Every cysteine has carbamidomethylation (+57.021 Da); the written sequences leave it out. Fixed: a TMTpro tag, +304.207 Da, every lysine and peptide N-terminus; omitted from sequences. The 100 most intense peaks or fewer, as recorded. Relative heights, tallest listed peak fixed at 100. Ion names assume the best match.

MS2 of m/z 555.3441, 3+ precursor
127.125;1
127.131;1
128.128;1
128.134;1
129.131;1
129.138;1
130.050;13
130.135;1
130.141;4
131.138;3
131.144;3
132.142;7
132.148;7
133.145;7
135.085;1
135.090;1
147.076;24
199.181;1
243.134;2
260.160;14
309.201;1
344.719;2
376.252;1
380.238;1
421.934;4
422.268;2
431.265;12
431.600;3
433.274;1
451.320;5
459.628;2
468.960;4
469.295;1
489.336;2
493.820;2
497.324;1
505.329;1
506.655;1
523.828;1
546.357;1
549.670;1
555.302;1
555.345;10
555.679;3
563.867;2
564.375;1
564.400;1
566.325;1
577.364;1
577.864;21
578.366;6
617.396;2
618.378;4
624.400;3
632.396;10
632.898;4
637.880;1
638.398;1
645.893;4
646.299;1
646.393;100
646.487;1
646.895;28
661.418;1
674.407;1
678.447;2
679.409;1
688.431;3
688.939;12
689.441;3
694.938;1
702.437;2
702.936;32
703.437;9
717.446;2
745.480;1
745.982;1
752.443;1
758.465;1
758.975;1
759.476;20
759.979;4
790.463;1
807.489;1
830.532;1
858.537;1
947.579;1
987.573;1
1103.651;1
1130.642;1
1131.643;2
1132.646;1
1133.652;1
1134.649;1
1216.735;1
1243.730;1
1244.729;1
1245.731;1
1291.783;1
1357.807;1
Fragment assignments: 147.076 y1 +Q, 260.160 y2 +L, 947.579 y8, 523.828 y9(2+) +V, 376.252 b1 +A, 489.336 b2 +L, 618.378 b3 +E, 717.446 b4 +V, 830.532 b5 +I, 493.820 b6(2+) +R, 577.864 b8(2+) +PA, 1291.783 b9 +H, 646.393 b9(2+), 702.936 b10(2+) +I, 759.476 b11(2+) +L, 243.134 y2-17, 637.880 b9-17(2+), 549.670 prec-17(3+), 555.345 prec(3+), 127.125 tag reporter, 127.131 tag reporter, 128.128 tag reporter, 128.134 tag reporter, 129.131 tag reporter, 129.138 tag reporter, 130.135 tag reporter, 130.141 tag reporter, 131.138 tag reporter, 131.144 tag reporter, 132.142 tag reporter, 132.148 tag reporter, 133.145 tag reporter, 555.679 prec(3+) 13C, 578.366 b8(2+) 13C, 646.895 b9(2+) 13C, 703.437 b10(2+) 13C, 759.979 b11(2+) 13C
Ranked matches:
1. ALEVIRPAHILQ (prob. 99%)
Modified residues: only the fixed ones | Chemical formula: C70[13C]7H131N19[15N]2O19 | Mass error: -0.1 ppm | Bond coverage: 10 of 11 | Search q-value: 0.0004 | From protein: Eukaryotic translation initiation factor 3 subunit A (Eif3a, P23116) | Residues: 533-544 | Organism: Mus musculus | Residues the ladder does not order: P7-A8

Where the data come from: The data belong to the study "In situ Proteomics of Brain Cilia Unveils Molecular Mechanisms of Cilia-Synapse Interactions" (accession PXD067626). Taxon: Mus musculus. Sample conditions: extract: streptavidin-enriched biotinylated proteins; fraction: fraction 8. Digested with trypsin. Acquired with HCD fragmentation.